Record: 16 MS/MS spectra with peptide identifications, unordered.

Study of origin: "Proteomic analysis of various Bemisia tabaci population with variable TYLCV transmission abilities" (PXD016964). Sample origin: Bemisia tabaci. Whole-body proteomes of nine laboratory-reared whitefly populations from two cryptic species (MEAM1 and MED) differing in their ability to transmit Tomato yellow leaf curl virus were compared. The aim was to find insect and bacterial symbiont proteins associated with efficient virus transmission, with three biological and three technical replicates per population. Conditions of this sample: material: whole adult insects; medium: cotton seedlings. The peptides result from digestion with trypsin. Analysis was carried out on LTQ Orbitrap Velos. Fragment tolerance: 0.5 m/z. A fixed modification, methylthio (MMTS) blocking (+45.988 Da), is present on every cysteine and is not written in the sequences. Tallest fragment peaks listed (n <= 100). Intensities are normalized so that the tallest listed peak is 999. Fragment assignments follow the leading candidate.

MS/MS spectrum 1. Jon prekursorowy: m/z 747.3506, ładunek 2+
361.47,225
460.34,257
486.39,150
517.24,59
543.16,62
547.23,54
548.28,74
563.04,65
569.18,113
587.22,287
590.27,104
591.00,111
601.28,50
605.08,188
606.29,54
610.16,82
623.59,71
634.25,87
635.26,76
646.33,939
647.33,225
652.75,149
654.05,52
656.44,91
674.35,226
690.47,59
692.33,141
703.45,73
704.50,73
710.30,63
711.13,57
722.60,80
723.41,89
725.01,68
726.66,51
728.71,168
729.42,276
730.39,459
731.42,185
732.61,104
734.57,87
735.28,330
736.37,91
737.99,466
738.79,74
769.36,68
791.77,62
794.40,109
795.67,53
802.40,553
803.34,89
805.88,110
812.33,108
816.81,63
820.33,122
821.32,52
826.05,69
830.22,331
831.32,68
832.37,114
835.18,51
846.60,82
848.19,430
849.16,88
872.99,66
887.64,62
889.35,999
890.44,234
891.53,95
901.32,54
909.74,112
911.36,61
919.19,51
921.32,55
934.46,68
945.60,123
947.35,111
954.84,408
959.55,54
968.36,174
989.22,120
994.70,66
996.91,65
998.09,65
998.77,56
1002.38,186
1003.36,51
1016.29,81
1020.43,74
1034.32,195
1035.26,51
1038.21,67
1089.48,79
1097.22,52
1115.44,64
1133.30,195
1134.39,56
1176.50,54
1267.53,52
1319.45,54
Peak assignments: y3 +VWR = 460.34, y4 +W = 646.33, y6 +GV = 802.40, y7 +S = 889.35, y8 +I = 1002.38, y9 +S = 1089.48, y10 +S = 1176.50, b6 = 605.08, b7 +S = 692.33, b9 +GV = 848.19, b10 +W = 1034.32, b11 +V = 1133.30, b12 +W = 1319.45, b6-H2O = 587.22, b9-H2O = 830.22, b10-H2O = 1016.29, b11-H2O = 1115.44, precursor-H2O(2+) = 737.99, y4 isotope = 647.33, y6 isotope = 803.34, b9-H2O isotope = 831.32, b9 isotope = 849.16, y7 isotope = 890.44, y8 isotope = 1003.36, b10 isotope = 1035.26, b11 isotope = 1134.39
Suggested sequence: DSDSSISGVWVWR
Assignment confidence: firm

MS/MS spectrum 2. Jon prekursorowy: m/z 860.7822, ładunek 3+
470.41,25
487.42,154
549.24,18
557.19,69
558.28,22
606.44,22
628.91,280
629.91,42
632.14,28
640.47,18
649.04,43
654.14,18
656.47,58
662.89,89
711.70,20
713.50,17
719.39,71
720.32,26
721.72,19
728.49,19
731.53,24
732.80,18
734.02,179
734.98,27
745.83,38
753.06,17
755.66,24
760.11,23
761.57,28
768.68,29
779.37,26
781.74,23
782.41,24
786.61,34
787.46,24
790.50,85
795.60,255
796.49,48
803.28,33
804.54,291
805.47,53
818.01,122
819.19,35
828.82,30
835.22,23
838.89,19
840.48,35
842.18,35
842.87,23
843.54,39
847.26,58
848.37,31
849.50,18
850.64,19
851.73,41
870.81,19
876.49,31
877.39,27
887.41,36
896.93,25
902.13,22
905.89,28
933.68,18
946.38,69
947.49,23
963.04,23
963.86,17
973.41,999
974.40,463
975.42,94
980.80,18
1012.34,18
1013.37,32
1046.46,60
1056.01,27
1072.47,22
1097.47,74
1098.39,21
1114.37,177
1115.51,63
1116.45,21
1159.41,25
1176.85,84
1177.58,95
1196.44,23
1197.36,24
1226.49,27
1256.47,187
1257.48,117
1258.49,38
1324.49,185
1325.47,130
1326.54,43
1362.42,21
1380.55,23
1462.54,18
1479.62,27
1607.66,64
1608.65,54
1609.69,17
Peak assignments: y5 = 557.19, y9 = 973.41, y9(2+) = 487.42, y10 +V = 1072.47, y11 +S = 1159.41, y12 +P = 1256.47, y12(2+) = 628.91, y14(2+) +PL = 734.02, y16(2+) +PA = 818.01, y23(2+) = 1177.58, b9 = 946.38, b11 +PA = 1114.37, b13 +PL = 1324.49, b13(2+) = 662.89, b16 +PSV = 1607.66, b16(2+) = 804.54, b21(2+) = 1056.01, b16-H2O(2+) or b16-NH3(2+) = 795.60, y5 isotope = 558.28, b9 isotope = 947.49, y9 isotope = 974.40, b11 isotope = 1115.51, y12 isotope = 1257.48, b13 isotope = 1325.47, b16 isotope = 1608.65
Suggested sequence: VKPGTNCLSPAPLPSVPGYVSPTPR
Assignment confidence: firm

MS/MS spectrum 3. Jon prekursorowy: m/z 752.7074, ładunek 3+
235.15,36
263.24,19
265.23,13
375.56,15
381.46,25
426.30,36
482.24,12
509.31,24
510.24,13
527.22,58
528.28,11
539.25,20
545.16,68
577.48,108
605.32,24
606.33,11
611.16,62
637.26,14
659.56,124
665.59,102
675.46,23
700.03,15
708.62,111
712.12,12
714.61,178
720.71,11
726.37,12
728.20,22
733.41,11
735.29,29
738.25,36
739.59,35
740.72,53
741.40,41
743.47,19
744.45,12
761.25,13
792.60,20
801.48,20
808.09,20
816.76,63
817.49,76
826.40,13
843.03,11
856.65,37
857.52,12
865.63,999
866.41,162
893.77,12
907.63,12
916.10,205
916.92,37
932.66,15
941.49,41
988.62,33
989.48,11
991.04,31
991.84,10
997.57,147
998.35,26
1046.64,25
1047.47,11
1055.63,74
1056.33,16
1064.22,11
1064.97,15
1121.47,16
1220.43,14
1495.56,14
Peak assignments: y14(3+) = 545.16, y15(2+) +P = 865.63, y16(2+) +T = 916.10, y16(3+) = 611.16, y17(2+) +Y = 997.57, y17(3+) = 665.59, y18(3+) +F = 714.61, b3 +DFY = 426.30, b4 +T = 527.22, b6(2+) +PH = 381.46, b16(2+) = 941.49, b17(2+) +V = 991.04, b18(2+) +E = 1055.63, y13-H2O(2+) = 739.59, y15-H2O(2+) = 856.65, y17-H2O(2+) = 988.62, y17-H2O(3+) = 659.56, y18-H2O(3+) = 708.62, b4-H2O = 509.31, b18-H2O(2+) = 1046.64, a2 = 235.15, b4 isotope = 528.28
Suggested sequence: DFYTPHPNVVNRPQSEVEK
Assignment confidence: firm

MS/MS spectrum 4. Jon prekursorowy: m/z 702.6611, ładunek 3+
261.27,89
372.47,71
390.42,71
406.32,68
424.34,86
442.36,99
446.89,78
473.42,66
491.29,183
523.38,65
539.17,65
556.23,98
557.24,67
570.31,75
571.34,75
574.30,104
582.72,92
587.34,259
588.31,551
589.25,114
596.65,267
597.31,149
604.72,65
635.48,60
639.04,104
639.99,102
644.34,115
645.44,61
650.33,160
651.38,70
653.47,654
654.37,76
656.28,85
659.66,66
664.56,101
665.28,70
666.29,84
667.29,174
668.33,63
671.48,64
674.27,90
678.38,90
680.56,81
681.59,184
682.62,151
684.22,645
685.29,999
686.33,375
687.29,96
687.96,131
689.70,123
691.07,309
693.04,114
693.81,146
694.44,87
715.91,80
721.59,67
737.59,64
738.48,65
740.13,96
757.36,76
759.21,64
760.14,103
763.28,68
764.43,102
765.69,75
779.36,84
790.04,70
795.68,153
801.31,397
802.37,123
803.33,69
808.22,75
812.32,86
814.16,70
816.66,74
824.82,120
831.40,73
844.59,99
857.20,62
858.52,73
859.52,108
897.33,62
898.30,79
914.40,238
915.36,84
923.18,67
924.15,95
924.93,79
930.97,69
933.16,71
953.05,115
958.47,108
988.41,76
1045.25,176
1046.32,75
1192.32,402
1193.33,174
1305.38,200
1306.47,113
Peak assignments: y2 +NK = 261.27, y4 +TE = 491.29, y5 +P = 588.31, y7 +VN = 801.31, y8 +I = 914.40, y10(2+) +FF = 604.72, y11(2+) +M[Oxidation] = 678.38, y15(2+) = 930.97, b6 = 650.33, b8 +TM[Oxidation] = 898.30, b9 +F = 1045.25, b10 +F = 1192.32, b10(2+) = 596.65, b11 +I = 1305.38, b11(2+) = 653.47, b13(2+) +VN = 760.14, y6-H2O = 684.22, y6-NH3 = 685.29, y8-NH3 = 897.33, b11-H2O(2+) = 644.34, b12-H2O(2+) = 693.81, y5 isotope = 589.25, b6 isotope = 651.38, y6-NH3 isotope = 686.33, y8 isotope = 915.36, b9 isotope = 1046.32, b10 isotope = 1193.33, b11 isotope = 1306.47
Suggested sequence: TSGQEFTM[Oxidation]FFIVNPTENK
Assignment confidence: good

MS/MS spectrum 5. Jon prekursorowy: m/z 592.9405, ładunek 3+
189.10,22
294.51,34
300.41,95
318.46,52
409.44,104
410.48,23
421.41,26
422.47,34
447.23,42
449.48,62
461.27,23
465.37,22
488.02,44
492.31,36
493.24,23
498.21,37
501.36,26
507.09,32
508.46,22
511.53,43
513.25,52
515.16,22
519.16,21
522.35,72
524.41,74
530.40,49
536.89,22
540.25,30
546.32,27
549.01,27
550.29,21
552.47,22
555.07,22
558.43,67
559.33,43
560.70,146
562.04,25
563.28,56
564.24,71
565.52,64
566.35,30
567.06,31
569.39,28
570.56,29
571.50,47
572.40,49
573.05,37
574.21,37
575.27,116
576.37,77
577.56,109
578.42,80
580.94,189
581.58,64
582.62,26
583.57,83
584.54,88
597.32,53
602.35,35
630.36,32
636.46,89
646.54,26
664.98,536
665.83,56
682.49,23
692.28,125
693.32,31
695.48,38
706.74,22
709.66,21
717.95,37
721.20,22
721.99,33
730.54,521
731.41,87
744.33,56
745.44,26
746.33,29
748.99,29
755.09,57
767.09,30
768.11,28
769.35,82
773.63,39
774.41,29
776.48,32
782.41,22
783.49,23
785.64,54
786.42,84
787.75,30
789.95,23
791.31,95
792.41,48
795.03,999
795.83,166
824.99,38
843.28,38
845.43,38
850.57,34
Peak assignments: y3 +PHR = 409.44, y4 +M = 540.25, y5 +G = 597.32, y6 +M[Oxidation] = 744.33, y11(2+) = 636.46, y12(2+) +G = 664.98, y13(2+) +M = 730.54, y14(2+) +E = 795.03, b2 +ST = 189.10, y3 isotope = 410.48, y6 isotope = 745.44
Suggested sequence: STEMGVESIVM[Oxidation]GMPHR
Assignment confidence: good

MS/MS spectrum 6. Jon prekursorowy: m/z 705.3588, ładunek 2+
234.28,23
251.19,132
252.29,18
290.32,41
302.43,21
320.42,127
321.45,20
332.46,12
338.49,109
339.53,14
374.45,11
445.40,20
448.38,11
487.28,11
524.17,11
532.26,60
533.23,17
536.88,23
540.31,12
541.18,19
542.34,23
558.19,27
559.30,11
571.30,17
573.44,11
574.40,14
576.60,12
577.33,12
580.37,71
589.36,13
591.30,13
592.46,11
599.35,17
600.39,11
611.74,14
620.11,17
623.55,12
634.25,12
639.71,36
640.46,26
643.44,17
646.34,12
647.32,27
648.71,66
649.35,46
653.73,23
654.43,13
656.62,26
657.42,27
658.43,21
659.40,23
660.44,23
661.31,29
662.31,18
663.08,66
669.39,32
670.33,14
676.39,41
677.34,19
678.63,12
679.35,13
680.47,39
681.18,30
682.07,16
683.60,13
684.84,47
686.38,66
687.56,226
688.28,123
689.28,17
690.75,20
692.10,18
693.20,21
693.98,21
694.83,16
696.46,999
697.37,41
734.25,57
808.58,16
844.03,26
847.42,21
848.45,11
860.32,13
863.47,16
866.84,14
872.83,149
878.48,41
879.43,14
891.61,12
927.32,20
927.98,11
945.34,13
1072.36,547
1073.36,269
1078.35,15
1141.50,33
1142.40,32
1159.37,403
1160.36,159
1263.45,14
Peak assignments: y5 = 532.26, y6 +D = 647.32, y7 +S = 734.25, y8 +L = 847.42, y10 +PQ = 1072.36, y10(2+) = 536.88, y11 +S = 1159.37, y11(2+) = 580.37, b2 +LH = 251.19, b6 = 676.39, b8 +SD = 878.48, y11-H2O = 1141.50, b3-H2O = 320.42, b6-NH3 = 659.40, b3 or b6(2+) = 338.49, precursor-H2O(2+) = 696.46, y5 isotope = 533.23, b6 isotope = 677.34, y8 isotope = 848.45, b8 isotope = 879.43, y10 isotope = 1073.36, y11 isotope = 1160.36
Suggested sequence: LHSPQLSDAENAK
Assignment confidence: good

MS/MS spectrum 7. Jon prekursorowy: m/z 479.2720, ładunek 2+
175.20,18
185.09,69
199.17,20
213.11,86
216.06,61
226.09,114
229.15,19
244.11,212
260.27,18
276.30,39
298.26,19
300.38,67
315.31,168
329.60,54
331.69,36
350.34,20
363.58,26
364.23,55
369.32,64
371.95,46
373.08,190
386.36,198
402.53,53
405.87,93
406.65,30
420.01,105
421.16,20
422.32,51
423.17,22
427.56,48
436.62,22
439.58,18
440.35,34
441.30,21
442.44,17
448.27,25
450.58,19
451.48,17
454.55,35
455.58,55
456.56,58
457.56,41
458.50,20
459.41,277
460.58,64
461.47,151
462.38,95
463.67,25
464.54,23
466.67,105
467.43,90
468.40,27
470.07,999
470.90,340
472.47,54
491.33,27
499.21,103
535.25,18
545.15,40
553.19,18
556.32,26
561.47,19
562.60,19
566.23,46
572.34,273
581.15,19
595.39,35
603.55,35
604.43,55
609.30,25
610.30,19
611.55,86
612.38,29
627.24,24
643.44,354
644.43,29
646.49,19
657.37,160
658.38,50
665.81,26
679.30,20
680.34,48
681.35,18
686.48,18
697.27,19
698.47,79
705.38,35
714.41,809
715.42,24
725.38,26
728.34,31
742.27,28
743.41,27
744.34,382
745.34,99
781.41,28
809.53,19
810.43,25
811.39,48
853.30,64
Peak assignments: y5 = 459.41, y6 +I = 572.34, y7 +A = 643.44, y8 +A = 714.41, b2 +NE = 244.11, b3 +A = 315.31, b4 +A = 386.36, b5 +I = 499.21, b6 +G = 556.32, b7 +A = 627.24, b8 +A = 698.47, b9 +L = 811.39, b2-H2O = 226.09, b7-H2O = 609.30, b8-H2O = 680.34, a2 = 216.06, precursor-H2O(2+) = 470.07, y5 isotope = 460.58, y7 isotope = 644.43, y8 isotope = 715.42
Suggested sequence: NEAAIGAALK
Assignment confidence: firm

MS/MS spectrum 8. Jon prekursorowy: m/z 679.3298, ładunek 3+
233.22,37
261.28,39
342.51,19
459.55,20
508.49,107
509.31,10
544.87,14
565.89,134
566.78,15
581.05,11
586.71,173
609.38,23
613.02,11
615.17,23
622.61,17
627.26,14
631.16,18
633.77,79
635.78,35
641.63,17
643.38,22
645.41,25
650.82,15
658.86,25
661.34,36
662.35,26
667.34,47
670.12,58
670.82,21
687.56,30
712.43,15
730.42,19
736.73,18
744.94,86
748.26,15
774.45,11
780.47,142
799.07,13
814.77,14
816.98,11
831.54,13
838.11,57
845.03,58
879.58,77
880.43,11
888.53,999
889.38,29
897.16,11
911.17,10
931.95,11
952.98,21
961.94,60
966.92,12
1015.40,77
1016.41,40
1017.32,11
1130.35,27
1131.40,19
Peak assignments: y5 = 661.34, y9(2+) = 609.38, y10(2+) +V = 658.86, y11(2+) +G = 687.56, y12(2+) +D = 744.94, y13(2+) +A = 780.47, y14(2+) +E = 845.03, y15(2+) +S = 888.53, y16(2+) +F = 961.94, b2 +LF = 261.28, y5-H2O = 643.38, y15-H2O(2+) = 879.58, y15-H2O(3+) = 586.71, y16-H2O(2+) = 952.98, b6-H2O = 645.41, a2 = 233.22
Suggested sequence: LFSEADGVEQWINEKDR
Assignment confidence: firm

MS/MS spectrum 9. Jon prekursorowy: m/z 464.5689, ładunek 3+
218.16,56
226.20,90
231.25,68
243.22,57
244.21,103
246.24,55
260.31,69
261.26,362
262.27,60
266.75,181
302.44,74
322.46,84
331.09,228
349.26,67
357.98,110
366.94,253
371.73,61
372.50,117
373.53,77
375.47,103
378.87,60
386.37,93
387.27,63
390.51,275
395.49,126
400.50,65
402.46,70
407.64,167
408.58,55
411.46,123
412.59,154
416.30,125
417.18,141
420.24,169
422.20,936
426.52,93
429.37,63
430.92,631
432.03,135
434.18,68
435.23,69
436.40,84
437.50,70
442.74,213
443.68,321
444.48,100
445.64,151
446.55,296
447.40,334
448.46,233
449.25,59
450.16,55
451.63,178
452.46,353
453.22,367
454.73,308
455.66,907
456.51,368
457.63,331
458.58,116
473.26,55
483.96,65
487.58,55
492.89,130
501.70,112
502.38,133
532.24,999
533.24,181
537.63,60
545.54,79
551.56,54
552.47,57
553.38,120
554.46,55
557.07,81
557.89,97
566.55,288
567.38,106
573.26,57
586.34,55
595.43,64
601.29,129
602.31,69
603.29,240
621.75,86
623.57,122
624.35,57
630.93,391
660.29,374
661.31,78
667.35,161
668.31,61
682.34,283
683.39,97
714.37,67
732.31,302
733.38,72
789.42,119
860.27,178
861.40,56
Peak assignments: y2 +NK = 261.26, y5 +AAE = 532.24, y5(2+) = 266.75, y7 +GA = 660.29, y9(2+) +TE = 445.64, y12(2+) +KLE = 630.93, b6 = 732.31, b6(2+) = 366.94, b8(2+) +GA = 430.92, b6-H2O = 714.37, b10-H2O(2+) = 492.89, y8(2+) or b7(2+) = 395.49, y6 or b5 = 603.29, y8 or b7 = 789.42, y5 isotope = 533.24, y7 isotope = 661.31, b6 isotope = 733.38
Suggested sequence: MKLETEGAAAENK
Assignment confidence: good

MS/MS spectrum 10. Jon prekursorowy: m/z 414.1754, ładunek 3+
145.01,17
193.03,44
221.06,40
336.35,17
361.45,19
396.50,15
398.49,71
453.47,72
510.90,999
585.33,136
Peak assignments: y7(2+) = 453.47, y8(2+) +D = 510.90, y9(2+) +C = 585.33, b2 +AC = 221.06, a2 = 193.03
Suggested sequence: ACDAIFHLCR
Assignment confidence: good

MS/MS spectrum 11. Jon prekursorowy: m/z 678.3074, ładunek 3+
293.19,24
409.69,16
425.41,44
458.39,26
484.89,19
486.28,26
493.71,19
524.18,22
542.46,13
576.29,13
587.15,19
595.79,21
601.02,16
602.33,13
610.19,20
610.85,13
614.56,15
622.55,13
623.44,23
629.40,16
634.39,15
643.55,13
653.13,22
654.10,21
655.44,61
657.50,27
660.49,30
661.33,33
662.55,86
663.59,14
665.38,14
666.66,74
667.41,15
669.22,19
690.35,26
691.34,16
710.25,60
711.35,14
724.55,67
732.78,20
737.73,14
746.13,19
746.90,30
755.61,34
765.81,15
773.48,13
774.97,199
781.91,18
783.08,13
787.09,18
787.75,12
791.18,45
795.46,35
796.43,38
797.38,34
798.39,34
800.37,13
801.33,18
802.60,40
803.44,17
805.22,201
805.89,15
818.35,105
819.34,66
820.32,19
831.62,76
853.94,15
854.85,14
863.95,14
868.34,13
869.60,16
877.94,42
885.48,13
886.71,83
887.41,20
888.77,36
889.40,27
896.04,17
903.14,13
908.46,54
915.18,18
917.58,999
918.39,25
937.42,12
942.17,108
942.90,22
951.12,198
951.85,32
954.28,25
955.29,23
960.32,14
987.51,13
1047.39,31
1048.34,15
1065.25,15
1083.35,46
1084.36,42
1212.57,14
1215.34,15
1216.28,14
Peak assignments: y4 = 524.18, y5 +W = 710.25, y8 +SYS = 1047.39, b5 = 690.35, b6 +Q = 818.35, b11(2+) = 662.55, b13(2+) +WV = 805.22, b14(2+) +Y = 886.71, b15(2+) +E = 951.12, b4-H2O = 486.28, b15-H2O(2+) or y7-H2O = 942.17, b5 isotope = 691.34, y5 isotope = 711.35, b6 isotope = 819.34, y8 isotope = 1048.34
Suggested sequence: EIFNWQPASYSWVYEN
Assignment confidence: good

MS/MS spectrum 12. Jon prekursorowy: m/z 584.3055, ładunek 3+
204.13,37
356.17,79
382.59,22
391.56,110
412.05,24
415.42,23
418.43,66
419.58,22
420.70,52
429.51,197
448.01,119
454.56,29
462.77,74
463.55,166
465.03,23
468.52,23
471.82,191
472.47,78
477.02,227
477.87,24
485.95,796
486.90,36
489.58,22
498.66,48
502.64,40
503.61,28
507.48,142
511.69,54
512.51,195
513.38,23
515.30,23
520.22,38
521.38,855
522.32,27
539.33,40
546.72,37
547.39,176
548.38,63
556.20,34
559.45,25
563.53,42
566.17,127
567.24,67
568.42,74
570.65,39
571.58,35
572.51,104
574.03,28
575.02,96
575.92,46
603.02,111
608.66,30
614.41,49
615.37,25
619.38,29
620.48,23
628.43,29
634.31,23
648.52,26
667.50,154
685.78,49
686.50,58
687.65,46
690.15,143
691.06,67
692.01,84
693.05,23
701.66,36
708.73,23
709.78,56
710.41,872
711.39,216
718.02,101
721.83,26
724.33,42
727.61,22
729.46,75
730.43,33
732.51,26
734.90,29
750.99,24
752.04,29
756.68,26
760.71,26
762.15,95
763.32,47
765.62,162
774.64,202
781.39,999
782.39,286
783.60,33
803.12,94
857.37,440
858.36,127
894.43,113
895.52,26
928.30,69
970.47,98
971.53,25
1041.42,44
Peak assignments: y2 +GK = 204.13, y5 +ETL = 547.39, y6 +Y = 710.41, y7 +A = 781.39, y7(2+) = 391.56, y8 +I = 894.43, y8(2+) = 448.01, b5 = 614.41, b7 +DQ = 857.37, b7(2+) = 429.51, b8 +I = 970.47, b8(2+) = 485.95, b9(2+) +A = 521.38, b10(2+) +Y = 603.02, b11(2+) +E = 667.50, b12(2+) +T = 718.02, b13(2+) +L = 774.64, b14(2+) +G = 803.12, b13-H2O(2+) = 765.62, y5 isotope = 548.38, b5 isotope = 615.37, y6 isotope = 711.39, y7 isotope = 782.39, b7 isotope = 858.36, y8 isotope = 895.52, b8 isotope = 971.53
Suggested sequence: LHSYLDQIAYETLGK
Assignment confidence: firm

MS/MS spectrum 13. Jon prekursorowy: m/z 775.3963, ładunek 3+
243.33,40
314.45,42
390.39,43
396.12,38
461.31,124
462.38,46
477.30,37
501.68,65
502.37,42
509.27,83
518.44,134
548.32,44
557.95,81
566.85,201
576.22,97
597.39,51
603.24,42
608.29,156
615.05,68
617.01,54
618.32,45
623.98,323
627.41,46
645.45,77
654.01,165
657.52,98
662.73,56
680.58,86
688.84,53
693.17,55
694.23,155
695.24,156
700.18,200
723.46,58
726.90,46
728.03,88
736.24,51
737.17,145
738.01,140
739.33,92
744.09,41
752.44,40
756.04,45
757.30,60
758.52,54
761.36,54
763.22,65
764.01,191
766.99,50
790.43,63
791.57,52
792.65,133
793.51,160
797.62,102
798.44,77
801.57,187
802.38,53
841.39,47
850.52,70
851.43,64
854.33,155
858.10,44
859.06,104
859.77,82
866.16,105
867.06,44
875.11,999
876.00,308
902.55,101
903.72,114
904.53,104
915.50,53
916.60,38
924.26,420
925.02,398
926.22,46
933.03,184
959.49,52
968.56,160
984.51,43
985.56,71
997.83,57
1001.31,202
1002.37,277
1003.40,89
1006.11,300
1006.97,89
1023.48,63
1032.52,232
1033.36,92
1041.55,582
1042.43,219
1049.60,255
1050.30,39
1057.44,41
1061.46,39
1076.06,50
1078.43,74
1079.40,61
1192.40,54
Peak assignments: y5 = 597.39, y7 +SI = 797.62, y9(2+) +HT = 518.44, y10(2+) +P = 566.85, y11(2+) +N = 623.98, y12(2+) +L = 680.58, y14(2+) +QN = 801.57, y15(2+) +F = 875.11, y16(2+) +V = 924.26, y17(2+) +Y = 1006.11, y18(2+) +A = 1041.55, b4 = 477.30, b5 +V = 576.22, b6 +F = 723.46, b9 +QNL = 1078.43, y4-NH3 = 509.27, y15-H2O(2+) = 866.16, b9 isotope = 1079.40
Suggested sequence: LEAYVFQNLNPHTSIADVHR
Assignment confidence: firm

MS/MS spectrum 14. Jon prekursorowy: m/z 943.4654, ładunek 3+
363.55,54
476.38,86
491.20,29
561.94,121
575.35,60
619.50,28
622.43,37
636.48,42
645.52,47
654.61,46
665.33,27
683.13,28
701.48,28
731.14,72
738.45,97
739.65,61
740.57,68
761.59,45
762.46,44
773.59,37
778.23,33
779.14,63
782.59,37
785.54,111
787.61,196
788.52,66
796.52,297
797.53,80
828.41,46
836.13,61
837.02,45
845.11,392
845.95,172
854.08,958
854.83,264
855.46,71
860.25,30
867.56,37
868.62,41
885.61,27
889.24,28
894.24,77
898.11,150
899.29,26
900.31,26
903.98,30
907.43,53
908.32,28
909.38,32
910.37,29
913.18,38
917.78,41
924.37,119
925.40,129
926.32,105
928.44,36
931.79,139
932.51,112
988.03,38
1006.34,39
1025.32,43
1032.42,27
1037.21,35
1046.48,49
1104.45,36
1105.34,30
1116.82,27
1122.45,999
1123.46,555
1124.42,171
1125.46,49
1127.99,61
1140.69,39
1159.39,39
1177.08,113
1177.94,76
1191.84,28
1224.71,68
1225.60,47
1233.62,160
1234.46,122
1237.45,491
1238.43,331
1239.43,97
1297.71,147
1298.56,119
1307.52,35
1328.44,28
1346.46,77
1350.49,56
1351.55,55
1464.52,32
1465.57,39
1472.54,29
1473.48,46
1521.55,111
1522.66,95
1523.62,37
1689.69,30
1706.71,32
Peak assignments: y4 = 476.38, y5 +V = 575.35, y6 +Y = 738.45, y8 +GE = 924.37, y9 +T = 1025.32, y10 +P = 1122.45, y10(2+) = 561.94, y11 +D = 1237.45, y12 +L = 1350.49, y13 +N = 1464.52, y14 +G = 1521.55, y21(2+) = 1140.69, y24(2+) +AKD = 1297.71, y25(3+) +P = 898.11, b9 = 1006.34, b12 +STL = 1307.52, b15(2+) +GNL = 796.52, b16 +D = 1706.71, b16(2+) = 854.08, b22(2+) = 1177.08, b23(2+) +I = 1233.62, y10-H2O = 1104.45, b8-H2O = 889.24, b16-H2O(2+) = 845.11, y10-H2O isotope = 1105.34, y10 isotope = 1123.46, y11 isotope = 1238.43, y12 isotope = 1351.55, y14 isotope = 1522.66
Suggested sequence: HPAKDWGDVSTLGNLDPTGEYVISTR
Assignment confidence: firm

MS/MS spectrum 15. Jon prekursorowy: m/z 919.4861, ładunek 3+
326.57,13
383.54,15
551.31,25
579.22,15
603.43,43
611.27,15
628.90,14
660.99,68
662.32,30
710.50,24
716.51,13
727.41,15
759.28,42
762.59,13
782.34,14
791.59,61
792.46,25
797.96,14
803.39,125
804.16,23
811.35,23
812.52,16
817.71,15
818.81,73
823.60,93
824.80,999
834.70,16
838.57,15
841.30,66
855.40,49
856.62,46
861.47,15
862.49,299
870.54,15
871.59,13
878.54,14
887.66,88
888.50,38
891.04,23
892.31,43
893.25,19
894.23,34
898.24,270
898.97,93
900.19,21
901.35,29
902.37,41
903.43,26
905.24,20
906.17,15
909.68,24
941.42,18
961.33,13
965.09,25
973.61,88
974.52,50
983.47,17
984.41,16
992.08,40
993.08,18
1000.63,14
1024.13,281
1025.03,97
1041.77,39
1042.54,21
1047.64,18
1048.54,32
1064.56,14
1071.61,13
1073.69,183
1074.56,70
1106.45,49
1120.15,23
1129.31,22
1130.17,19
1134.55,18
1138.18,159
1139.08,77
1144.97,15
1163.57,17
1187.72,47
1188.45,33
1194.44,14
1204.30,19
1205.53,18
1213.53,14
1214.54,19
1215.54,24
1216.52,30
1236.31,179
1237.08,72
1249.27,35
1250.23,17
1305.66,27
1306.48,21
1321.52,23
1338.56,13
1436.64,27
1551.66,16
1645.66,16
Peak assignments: y6 = 662.32, y7 +E = 791.59, y11(2+) = 603.43, y12(2+) +D = 660.99, y15(2+) +PLD = 823.60, y16(2+) +K = 887.66, y18(2+) +TA = 973.61, y19(2+) +T = 1024.13, y20(2+) +V = 1073.69, y21(2+) +E = 1138.18, y23(2+) +PV = 1236.31, y23(3+) = 824.80, y24(3+) +L = 862.49, b8 = 811.35, b14 = 1436.64, b17(2+) +DAS = 855.40, b24(2+) = 1249.27, b25(2+) +L = 1305.66, y8-NH3 = 902.37, y7 isotope = 792.46, y8-NH3 isotope = 903.43
Suggested sequence: GDLPVEVTTAKPLDDASKQELM[Oxidation]AALK
Assignment confidence: firm

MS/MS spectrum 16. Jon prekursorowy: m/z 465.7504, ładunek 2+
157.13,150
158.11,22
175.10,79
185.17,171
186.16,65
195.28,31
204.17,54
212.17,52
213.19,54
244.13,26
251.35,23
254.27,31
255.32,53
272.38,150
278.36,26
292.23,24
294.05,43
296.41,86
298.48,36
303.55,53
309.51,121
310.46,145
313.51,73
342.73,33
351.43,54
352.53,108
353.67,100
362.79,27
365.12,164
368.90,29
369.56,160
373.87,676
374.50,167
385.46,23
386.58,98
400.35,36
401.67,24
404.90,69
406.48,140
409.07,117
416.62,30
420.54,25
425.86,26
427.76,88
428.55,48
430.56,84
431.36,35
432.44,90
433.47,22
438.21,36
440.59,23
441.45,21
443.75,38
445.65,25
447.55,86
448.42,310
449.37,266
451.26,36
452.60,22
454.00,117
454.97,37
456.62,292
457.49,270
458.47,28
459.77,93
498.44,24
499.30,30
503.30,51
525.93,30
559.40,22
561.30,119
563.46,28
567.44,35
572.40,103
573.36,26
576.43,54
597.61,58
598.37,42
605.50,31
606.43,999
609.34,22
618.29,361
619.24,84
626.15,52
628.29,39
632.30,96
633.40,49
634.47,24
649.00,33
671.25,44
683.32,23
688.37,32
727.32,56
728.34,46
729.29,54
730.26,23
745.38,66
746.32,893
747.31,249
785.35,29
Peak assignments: y2 +GK = 204.17, y4 +EV = 432.44, y5 +A = 503.30, y6 +D = 618.29, y7 +Q = 746.32, y7(2+) = 373.87, y8(2+) +I = 430.56, b2 +AI = 185.17, b5 +QDA = 499.30, b6 +E = 628.29, b7 +V = 727.32, a2 = 157.13, precursor-H2O(2+) = 456.62, y4 isotope = 433.47, y6 isotope = 619.24, y7 isotope = 747.31
Suggested sequence: AIQDAEVGK
Assignment confidence: firm